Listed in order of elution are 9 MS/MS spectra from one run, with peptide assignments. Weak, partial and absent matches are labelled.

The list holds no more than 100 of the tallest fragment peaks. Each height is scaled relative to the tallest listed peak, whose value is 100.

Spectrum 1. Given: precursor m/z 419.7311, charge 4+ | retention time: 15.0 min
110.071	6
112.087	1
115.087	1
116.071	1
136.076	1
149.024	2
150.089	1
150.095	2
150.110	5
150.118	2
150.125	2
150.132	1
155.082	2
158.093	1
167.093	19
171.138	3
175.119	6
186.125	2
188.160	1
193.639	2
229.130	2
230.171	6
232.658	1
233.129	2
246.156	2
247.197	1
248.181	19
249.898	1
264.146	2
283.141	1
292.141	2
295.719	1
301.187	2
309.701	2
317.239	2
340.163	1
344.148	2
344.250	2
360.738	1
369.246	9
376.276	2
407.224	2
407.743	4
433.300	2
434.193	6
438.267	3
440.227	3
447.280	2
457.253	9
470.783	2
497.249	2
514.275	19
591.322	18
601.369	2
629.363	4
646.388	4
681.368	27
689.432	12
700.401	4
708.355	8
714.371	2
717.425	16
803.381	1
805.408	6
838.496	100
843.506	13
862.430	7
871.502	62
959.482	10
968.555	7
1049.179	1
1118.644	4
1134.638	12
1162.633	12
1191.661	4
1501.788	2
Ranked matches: not identified
Precursor neutral mass: 1674.895 Da

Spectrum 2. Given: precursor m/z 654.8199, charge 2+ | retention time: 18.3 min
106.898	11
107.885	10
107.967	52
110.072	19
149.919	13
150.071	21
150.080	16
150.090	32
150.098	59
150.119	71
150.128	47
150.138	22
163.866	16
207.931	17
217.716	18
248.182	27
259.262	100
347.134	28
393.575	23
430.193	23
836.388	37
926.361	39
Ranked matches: no peptide assigned
Precursor neutral mass: 1307.625 Da

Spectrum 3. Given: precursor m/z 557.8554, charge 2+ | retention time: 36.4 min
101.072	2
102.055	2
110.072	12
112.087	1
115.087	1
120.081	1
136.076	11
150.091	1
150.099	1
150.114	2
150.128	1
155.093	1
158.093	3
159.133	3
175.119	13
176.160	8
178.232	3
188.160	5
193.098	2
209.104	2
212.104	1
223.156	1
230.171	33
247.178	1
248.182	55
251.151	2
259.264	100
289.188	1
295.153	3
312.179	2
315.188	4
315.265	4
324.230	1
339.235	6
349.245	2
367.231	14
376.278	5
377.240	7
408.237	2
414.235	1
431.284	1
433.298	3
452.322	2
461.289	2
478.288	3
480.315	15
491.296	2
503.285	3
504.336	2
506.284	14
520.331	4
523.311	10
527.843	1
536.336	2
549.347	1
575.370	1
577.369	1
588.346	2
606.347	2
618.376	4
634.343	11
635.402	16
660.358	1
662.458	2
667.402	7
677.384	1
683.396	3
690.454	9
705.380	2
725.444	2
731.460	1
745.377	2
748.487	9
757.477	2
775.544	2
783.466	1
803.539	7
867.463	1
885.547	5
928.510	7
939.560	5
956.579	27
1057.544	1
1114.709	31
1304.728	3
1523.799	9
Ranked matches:
1) (+229.16)-HLPLLHR (prob. 85%)
2) other (prob. 15%)
Calculated mass: 1113.6974 Da
Precursor mass error: -1.0 ppm
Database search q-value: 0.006
Species: Bacillus subtilis
Precursor neutral mass: 1113.696 Da
Peaks accounted for: Imm-H (110.072) | Imm-R-17 (112.087) | y1-17 (158.093) | y1 (175.119) | cleaved tag (230.171) | y2-17 (295.153) | y2 (312.179) | int. LPL (324.230) | a1 (339.235) | b1 (367.231) | y3-17 (408.237) | a2 (452.322) | int. PLLH (461.289) | b2 (480.315) | parent-17(2+) (549.347) | b3 (577.369) | y5-17 (618.376) | y5 (635.402) | a4 (662.458) | b4 (690.454) | y6-17 (731.460) | y6 (748.487) | a5 (775.544) | b5 (803.539) | parent (1114.709)

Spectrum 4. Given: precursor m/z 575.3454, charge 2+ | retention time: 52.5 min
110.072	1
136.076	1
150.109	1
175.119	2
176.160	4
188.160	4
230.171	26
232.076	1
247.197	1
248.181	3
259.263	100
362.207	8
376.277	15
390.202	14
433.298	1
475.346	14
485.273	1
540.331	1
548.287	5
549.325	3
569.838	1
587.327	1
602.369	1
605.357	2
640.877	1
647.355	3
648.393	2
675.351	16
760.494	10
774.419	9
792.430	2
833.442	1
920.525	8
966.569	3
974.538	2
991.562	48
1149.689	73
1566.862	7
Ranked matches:
1) (+42.01)-LFSERVK(+229.16) (prob. 30%)
2) other (prob. 70%)
Precursor neutral mass: 1148.676 Da
Peaks accounted for: cleaved tag (230.171) | a3 (362.207) | y1 (376.277) | b3 (390.202) | y2 (475.346) | a5 (647.355) | b5 (675.351) | y4 (760.494) | b6 (774.419) | parent (1149.689)

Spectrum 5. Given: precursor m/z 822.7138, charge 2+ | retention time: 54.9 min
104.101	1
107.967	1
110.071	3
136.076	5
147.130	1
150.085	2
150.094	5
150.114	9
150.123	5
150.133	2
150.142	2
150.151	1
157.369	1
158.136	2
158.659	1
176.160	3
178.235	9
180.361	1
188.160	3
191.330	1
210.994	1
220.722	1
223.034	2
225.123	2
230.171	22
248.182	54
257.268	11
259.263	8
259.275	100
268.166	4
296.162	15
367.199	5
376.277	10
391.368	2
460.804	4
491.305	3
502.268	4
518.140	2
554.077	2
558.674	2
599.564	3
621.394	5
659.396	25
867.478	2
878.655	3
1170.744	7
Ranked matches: no reliable match
Precursor neutral mass: 1643.413 Da

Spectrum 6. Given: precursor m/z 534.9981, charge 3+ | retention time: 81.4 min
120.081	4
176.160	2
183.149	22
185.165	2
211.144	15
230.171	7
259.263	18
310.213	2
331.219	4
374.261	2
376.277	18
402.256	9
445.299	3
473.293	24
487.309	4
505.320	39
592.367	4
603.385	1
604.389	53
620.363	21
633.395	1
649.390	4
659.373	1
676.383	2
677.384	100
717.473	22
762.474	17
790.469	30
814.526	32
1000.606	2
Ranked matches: no reliable match
Precursor neutral mass: 1601.972 Da
Seems to contain ions of: (+229.16)-TAAFGIPLVEK(+229.16), 3+, precursor 535.33. Ions: y1 (376.277) | b2 (402.256) | b3 (473.293) | y2 (505.320) | y3 (604.389) | b4 (620.363) | b5 (677.384) | y4 (717.473) | b6 (790.469) | y5 (814.526) | b8 (1000.606)

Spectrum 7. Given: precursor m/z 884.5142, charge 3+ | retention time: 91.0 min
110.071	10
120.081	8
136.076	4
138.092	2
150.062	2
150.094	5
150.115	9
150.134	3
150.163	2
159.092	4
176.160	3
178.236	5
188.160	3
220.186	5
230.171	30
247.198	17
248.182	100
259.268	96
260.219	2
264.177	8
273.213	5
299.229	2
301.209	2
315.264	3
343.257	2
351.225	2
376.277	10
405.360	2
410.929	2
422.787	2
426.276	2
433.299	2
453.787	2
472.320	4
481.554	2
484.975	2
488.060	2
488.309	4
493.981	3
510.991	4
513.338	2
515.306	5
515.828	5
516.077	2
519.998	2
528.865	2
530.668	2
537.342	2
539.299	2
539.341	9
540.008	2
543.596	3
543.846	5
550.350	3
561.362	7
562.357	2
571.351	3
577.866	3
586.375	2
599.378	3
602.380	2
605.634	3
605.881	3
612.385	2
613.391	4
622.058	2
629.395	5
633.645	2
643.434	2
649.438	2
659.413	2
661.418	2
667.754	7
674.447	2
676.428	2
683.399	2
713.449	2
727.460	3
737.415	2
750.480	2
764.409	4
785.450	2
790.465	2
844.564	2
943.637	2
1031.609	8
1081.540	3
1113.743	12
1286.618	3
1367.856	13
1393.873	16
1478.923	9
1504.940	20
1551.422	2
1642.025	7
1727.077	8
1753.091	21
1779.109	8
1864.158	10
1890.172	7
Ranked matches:
1) (+229.16)-K(+229.16)VASVIGIAADYNTDLWK(+229.16) (prob. 75%)
2) other (prob. 25%)
Precursor neutral mass: 2650.521 Da
Peaks accounted for: Imm-Y (136.076) | Imm-W (159.092) | cleaved tag (230.171) | y1 (376.277) | b4(2+) (422.787) | b5(2+) (472.320) | b6(2+) (528.865) | y2 (562.357) | b9(2+) (649.438) | y4 (790.465) | b4 (844.564) | b5 (943.637) | b7 (1113.743)

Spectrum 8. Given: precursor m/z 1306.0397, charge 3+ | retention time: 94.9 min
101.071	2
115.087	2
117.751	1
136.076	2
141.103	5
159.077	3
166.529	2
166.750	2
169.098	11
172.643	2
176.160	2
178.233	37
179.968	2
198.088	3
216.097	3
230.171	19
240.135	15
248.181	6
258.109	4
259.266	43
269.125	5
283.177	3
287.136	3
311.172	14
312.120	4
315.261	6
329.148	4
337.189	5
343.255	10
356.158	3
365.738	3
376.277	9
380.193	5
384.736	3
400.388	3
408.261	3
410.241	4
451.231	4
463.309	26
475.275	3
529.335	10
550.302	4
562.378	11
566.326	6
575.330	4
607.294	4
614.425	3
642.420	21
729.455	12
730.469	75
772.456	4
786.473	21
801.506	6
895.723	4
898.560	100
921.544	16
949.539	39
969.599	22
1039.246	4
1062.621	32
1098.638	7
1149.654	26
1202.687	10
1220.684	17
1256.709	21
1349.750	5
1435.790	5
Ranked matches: unknown
Precursor neutral mass: 3915.097 Da

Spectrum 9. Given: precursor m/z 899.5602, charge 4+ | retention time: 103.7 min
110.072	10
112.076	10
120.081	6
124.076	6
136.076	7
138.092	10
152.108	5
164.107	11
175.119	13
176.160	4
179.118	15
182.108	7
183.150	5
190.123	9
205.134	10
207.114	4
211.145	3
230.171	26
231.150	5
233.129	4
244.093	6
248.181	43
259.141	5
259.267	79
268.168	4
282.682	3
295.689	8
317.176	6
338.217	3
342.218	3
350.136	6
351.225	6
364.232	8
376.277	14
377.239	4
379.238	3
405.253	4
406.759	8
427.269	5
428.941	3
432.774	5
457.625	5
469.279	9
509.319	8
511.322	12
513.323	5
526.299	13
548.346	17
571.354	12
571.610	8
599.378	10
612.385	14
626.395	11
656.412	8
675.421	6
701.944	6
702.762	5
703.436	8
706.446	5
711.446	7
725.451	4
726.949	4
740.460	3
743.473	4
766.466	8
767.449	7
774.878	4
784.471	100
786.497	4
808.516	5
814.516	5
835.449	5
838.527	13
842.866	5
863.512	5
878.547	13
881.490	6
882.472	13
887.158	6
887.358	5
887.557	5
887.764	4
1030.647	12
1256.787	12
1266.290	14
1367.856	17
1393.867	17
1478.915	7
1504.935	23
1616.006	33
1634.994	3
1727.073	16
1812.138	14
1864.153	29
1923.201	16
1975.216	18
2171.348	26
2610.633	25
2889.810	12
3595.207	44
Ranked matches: unassigned
Precursor neutral mass: 3594.212 Da

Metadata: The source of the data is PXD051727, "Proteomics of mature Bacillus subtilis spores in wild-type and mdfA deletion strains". The sample was taken from Bacillus subtilis PY79. Digestion was done with trypsin. Data were collected on Orbitrap Fusion.